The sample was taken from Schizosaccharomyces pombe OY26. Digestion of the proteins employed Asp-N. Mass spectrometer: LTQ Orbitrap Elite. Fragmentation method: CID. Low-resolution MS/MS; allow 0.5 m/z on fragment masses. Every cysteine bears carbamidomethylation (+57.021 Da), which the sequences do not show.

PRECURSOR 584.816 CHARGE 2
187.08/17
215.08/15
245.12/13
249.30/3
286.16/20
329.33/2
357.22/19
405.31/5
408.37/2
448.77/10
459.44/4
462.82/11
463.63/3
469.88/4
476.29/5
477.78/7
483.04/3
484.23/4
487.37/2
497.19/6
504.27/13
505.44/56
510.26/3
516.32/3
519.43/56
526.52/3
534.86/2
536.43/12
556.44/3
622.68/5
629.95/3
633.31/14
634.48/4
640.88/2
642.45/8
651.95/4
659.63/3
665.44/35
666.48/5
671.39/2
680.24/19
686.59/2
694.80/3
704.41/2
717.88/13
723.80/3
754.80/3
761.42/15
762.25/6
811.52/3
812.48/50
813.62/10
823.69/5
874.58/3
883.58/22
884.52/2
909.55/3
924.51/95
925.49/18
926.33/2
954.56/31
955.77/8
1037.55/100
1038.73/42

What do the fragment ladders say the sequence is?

For precursor m/z 584.816 and charge 2+: neutral mass 1167.617 Da.

y ions, from the C-terminus, starting at water plus a proton (19.018):
y2 245.12: +226.10 = a gap that fits E + P, or L/I + L/I (order open)
y3 408.37: +163.25 = Y
y4 536.43: +128.06 = K/Q
y5 665.44: +129.01 = E
y6 812.48: +147.04 = F
y7 883.58: +71.10 = A
y8 954.56: +70.98 = A
The whole peptide (MH+) lies 214.06 above the last y ion, matching a gap that fits D + V, or L/I + T (order open)

Reading from the N-terminal end, the b series starts at a proton (1.007):
b2 215.08: +214.07 = a gap that fits D + V, or L/I + T (order open)
b3 286.16: +71.08 = A
b4 357.22: +71.06 = A
b5 504.27: +147.05 = F
b6 633.31: +129.04 = E
b7 761.42: +128.11 = K/Q
b8 924.51: +163.09 = Y
b9 1037.55: +113.04 = L/I
Difference between MH+ less water and the last b ion: 113.06 = L/I

Together the steps give <gap 214.07>AAFE(K/Q)YLL, with each open stretch written as its mass. L stands for leucine or isoleucine, which have the same mass.

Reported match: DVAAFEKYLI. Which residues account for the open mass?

214.07: DV, 214.095 by calculation
Its calculated mass is 1167.618 Da, and the precursor gives 1167.617.

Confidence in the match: 99%
Peak assignments: 187.08 is a2, 215.08 is b2, 245.12 is y2, 286.16 is b3, 357.22 is b4, 408.37 is y3, 462.82 is b8(2+), 476.29 is a5, 477.78 is y8(2+), 504.27 is b5, 519.43 is b9(2+), 536.43 is y4, 633.31 is b6, 634.48 is b6 isotope, 665.44 is y5, 666.48 is y5 isotope, 761.42 is b7, 762.25 is b7 isotope, 812.48 is y6, 813.62 is y6 isotope, 883.58 is y7, 884.52 is y7 isotope, 924.51 is b8, 925.49 is b8 isotope, 954.56 is y8, 1037.55 is b9, 1038.73 is b9 isotope